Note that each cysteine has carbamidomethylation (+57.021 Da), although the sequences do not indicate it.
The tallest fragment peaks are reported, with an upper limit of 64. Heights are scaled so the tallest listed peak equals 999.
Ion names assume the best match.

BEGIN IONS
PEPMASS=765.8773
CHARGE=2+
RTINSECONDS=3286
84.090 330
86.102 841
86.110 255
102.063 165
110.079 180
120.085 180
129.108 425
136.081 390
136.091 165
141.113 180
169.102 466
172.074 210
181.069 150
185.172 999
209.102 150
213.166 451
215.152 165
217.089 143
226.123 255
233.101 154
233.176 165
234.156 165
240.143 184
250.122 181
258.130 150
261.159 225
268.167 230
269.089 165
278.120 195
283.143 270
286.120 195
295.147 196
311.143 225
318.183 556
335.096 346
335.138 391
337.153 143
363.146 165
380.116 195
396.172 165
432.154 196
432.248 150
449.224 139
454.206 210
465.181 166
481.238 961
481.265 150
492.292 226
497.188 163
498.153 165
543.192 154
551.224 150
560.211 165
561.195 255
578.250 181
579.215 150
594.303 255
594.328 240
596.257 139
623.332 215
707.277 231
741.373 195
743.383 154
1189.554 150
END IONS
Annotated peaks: y2 (261.159) | y3 (318.183) | y4 (481.238) | y5 (594.328) | y6 (741.373) | y10 (1189.554) | b2 (213.166) | a2 (185.172) | NGN internal (286.120) | GNY internal (335.138)
Sequence: VLENGNYFIYGNK [0.99]
Theoretical neutral mass: 1529.7514 Da; Share of listed intensity explained: 27%; Bonds covered: 7 of 12; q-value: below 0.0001; Species: Helicobacter pylori; Neutral mass: 1529.740 Da

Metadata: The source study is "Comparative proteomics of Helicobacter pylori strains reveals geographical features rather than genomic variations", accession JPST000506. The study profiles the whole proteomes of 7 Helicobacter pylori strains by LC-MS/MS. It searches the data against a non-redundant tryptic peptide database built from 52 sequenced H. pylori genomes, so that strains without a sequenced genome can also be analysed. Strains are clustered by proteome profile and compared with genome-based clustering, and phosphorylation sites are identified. Sample conditions: organism: Helicobacter pylori. The enzyme used for digestion was trypsin.